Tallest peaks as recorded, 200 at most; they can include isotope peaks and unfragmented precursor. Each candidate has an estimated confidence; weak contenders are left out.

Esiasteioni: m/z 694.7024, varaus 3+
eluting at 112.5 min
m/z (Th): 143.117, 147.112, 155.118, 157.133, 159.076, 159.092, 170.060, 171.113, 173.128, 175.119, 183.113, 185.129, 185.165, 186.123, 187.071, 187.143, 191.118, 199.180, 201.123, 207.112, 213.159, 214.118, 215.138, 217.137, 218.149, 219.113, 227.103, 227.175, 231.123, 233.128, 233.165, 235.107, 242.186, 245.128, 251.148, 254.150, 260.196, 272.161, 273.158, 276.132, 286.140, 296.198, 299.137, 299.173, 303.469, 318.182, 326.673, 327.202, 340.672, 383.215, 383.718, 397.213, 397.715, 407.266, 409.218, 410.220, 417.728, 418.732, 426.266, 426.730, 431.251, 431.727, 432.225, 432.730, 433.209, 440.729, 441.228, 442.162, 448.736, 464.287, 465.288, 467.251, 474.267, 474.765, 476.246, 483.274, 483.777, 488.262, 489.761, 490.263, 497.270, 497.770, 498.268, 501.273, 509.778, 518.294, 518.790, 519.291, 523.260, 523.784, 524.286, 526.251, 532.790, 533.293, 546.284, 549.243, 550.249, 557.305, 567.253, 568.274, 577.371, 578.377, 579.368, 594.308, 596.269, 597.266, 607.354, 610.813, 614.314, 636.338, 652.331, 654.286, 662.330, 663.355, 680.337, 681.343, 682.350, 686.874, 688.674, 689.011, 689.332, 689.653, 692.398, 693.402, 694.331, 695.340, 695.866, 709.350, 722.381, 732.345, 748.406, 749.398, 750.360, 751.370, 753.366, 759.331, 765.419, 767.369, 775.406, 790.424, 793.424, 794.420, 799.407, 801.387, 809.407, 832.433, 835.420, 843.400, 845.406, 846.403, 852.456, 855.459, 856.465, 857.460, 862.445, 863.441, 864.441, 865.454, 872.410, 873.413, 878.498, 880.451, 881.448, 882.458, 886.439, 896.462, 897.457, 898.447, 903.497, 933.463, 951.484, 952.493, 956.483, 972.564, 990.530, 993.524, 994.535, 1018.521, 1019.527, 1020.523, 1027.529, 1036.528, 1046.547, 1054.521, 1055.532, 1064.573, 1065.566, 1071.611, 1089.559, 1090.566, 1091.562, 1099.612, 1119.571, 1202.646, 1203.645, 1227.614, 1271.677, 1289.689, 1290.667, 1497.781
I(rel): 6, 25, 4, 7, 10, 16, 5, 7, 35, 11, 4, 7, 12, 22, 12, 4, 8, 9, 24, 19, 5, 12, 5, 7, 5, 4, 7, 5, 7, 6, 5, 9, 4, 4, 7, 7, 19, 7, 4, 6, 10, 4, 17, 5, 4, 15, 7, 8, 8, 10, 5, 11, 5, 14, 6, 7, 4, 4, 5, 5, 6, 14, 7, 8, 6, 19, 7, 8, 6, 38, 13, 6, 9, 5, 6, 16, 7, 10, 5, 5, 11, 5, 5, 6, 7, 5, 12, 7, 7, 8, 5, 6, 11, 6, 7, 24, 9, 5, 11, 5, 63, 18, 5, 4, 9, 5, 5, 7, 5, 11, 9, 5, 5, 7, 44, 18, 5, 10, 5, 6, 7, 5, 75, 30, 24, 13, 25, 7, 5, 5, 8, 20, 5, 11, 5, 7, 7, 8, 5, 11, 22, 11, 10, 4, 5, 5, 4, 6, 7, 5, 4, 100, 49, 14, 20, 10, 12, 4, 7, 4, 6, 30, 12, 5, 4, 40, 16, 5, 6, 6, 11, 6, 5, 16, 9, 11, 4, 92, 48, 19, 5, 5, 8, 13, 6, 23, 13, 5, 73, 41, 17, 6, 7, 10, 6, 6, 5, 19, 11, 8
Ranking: {"ADDKHLLSLAYYDLGFLK": "99%"}
Modified residues: none; Intensity explained: 59%; Backbone bonds with an ion: 14 of 17; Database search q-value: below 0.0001; From protein: Response regulator aspartate phosphatase (BATR1942_09930, A0ABN3ZBF2); Residues: 201-218; Organism: Bacillus atrophaeus; Measured neutral mass: 2081.085 Da; Residues the ladder does not order: A1-D2, D3-H5
Fragment matches: 143.117 int LG-CO, 147.112 y1, 157.133 int LA-CO, 159.076 a2, 171.113 int LG, 173.128 int LS-CO, 183.113 int LS-H2O, 185.129 int LA, 187.071 b2, 199.180 int LL-CO, 201.123 int LS, 207.112 int AY-CO, 227.175 int LL, 235.107 int AY, 242.186 y2-H2O, 251.148 int HL, 254.150 int SLA-H2O, 260.196 y2, 272.161 int SLA, 286.140 int DLG, 318.182 int LGF, 340.672 b6²⁺, 397.213 b7²⁺, 397.715 b7²⁺ iso1, 407.266 y3, 431.727 b8-H2O²⁺, 432.225 b8-H2O²⁺ iso1, 433.209 int DLGF, 440.729 b8²⁺, 441.228 b8²⁺ iso1, 442.162 int YYD, 464.287 y4, 465.288 y4 iso1, 488.262 b9-H2O²⁺, 497.270 b9²⁺, 497.770 b9²⁺ iso1, 498.268 b9²⁺ iso2, 523.784 b10-H2O²⁺, 524.286 b10-H2O²⁺ iso1, 532.790 b10²⁺, 533.293 b10²⁺ iso1, 549.243 b5-H2O, 550.249 b5-H2O iso1, 567.253 b5, 577.371 y5, 578.377 y5 iso1, 636.338 y11-H2O²⁺, 662.330 b6-H2O, 680.337 b6, 681.343 b6 iso1, 682.350 b6 iso2, 692.398 y6, 693.402 y6 iso1, 753.366 b13²⁺, 775.406 b7-H2O, 793.424 b7, 794.420 b7 iso1, 801.387 b14-NH3²⁺, 852.456 a8, 855.459 y7, 856.465 y7 iso1, 862.445 b8-H2O, 863.441 b8-H2O iso1, 880.451 b8, 881.448 b8 iso1, 882.458 b8 iso2, 1018.521 y8, 1019.527 y8 iso1, 1020.523 y8 iso2, 1064.573 b10, 1089.559 y9, 1090.566 y9 iso1, 1091.562 y9 iso2, 1202.646 y10, 1203.645 y10 iso1, 1271.677 y11-H2O, 1289.689 y11

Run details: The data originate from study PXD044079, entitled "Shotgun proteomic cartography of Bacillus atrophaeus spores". The sample analysed here came from Bacillus atrophaeus ATCC 9372. The sample: strain: ATCC 9372; material: spores; extract: SDS-PAGE single band, trypsin digest. The digesting enzyme was trypsin. MS used: Q Exactive HF.